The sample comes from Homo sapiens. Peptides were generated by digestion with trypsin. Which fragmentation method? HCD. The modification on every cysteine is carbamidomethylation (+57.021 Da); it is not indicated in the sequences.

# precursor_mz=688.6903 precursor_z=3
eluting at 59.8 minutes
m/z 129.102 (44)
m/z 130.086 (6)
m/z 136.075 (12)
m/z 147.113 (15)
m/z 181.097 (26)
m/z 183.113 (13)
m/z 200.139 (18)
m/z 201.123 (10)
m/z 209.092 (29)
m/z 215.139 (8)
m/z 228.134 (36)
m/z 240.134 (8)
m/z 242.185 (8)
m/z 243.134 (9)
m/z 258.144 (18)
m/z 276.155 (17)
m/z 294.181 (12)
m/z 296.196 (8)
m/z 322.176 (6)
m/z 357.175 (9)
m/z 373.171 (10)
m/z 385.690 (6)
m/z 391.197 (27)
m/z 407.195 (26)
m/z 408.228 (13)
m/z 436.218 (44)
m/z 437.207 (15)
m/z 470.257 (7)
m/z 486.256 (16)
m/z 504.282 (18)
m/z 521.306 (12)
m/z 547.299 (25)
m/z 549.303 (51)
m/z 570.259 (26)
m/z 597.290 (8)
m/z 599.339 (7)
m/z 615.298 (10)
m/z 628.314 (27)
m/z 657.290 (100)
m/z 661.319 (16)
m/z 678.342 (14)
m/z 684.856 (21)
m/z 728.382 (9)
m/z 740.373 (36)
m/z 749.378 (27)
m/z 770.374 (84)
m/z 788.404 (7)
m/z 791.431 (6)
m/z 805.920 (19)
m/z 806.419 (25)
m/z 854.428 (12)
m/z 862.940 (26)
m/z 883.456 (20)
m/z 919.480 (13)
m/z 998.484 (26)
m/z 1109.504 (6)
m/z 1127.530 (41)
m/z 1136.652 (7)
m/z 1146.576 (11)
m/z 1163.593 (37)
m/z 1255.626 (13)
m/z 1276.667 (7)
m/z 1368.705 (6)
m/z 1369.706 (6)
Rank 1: EPLNIELKEDILSYMEK
Confidence in the match: 0.99
Chemical formula: C92H150N20O31S
Calculated monoisotopic mass: 2063.0497 Da
Error: -0.3 ppm
Backbone bonds with an ion: 15 of 16
Observed mass: 2063.049 Da
Order not shown by the fragments: E1-P2
Annotated peaks:
  657.290 y5
  770.374 y6
  549.303 b5-H2O
  129.102 y1-H2O
  436.218 b4-H2O
  1127.530 y9
  1163.593 b10-H2O
  228.134 int. LN
  740.373 y12-H2O^2
  209.092 b2-H2O
  628.314 y10^2
  749.378 y12^2
  570.259 y4
  998.484 y8
  407.195 y3
  862.940 y14^2
  806.419 y13^2 isotope
  684.856 y11^2
  883.456 y7
  805.920 y13^2
  258.144 y2-H2O
  200.139 int. LN-CO
  276.155 y2
  486.256 int. LKED
  147.113 y1
  437.207 b4-NH3
  678.342 b6-H2O
  1255.626 y10
  919.480 y15^2
  183.113 int. LS-H2O
  854.428 y14-NH3^2
  136.075 immonium Y
  201.123 int. LS
  373.171 int. KED
  243.134 int. IE
  357.175 int. NIE
  242.185 int. LK
  215.139 int. IE-CO
  470.257 int. LNIE
  1276.667 b11-H2O
  130.086 y1-NH3
  791.431 b7-H2O
  385.690 y6^2
  322.176 b3-H2O
  1369.706 y11 isotope
  1368.705 y11